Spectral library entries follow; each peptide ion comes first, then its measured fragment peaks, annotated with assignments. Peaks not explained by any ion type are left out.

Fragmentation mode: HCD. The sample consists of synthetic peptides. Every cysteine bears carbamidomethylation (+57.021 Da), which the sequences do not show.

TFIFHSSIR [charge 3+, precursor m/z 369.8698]
[110.071,0.23] "immonium H"
[120.081,0.44] "immonium F"
[158.095,0.04] "y1-17"
[175.120,0.11] "y1"
[221.128,1.00] "a2"
[225.097,0.03] "HS internal"
[231.113,0.03] "b2-18"
[233.165,0.47] "FI-28 internal"
[249.124,0.09] "b2"
[257.139,0.04] "FH-28 internal"
[261.160,0.13] "FI internal"
[271.176,0.02] "y2-17"
[285.135,0.16] "FH internal"
[288.204,0.02] "y2"
[291.161,0.24] "y5-18^2"
[300.166,0.87] "y5^2"
[364.695,0.15] "y6-18^2"
[373.701,0.58] "y6^2"
[375.234,0.09] "y3"
[398.219,0.09] "IFH internal"
[421.238,0.08] "y7-18^2"
[430.239,0.28] "y7^2"
[444.255,0.02] "y4-18"
[462.267,0.68] "y4"
[494.770,0.03] "y8-18^2"
[503.778,0.18] "y8^2"
[545.284,0.02] "FIFH internal"
[581.315,0.05] "y5-18"
[582.302,0.04] "y5-17"
[599.326,0.63] "y5"
[728.384,0.02] "y6-18"
[729.374,0.02] "y6-17"
[746.394,0.41] "y6"
Probability correct: 99%

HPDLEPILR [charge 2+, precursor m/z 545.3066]
[110.071,0.51] "immonium H"
[158.093,0.01] "y1-17"
[175.119,0.11] "y1"
[183.149,0.01] "PI-28 internal"
[185.092,0.02] "PD-28 internal"
[211.144,0.01] "PI internal"
[213.087,0.10] "PD internal"
[235.119,0.28] "b2"
[271.177,0.02] "y2-17"
[288.203,0.01] "y2"
[326.170,0.04] "PDL internal"
[332.135,0.11] "b3-18"
[350.145,0.01] "b3"
[455.214,0.06] "PDLE internal"
[463.228,0.02] "b4"
[476.777,0.33] "y8^2"
[481.314,0.03] "y4-17"
[498.340,0.30] "y4"
[536.301,1.00] "precursor-18^2"
[574.264,0.03] "b5-18"
[592.274,0.03] "b5"
[627.384,0.08] "y5"
[740.467,0.27] "y6"
[784.402,0.02] "b7-18"
[802.412,0.01] "b7"
[838.469,0.10] "y7-17"
[855.493,0.32] "y7"
[897.476,0.01] "b8-18"
[915.487,0.01] "b8"
[935.526,0.01] "y8-17"
[952.547,0.54] "y8"
Probability correct: 99%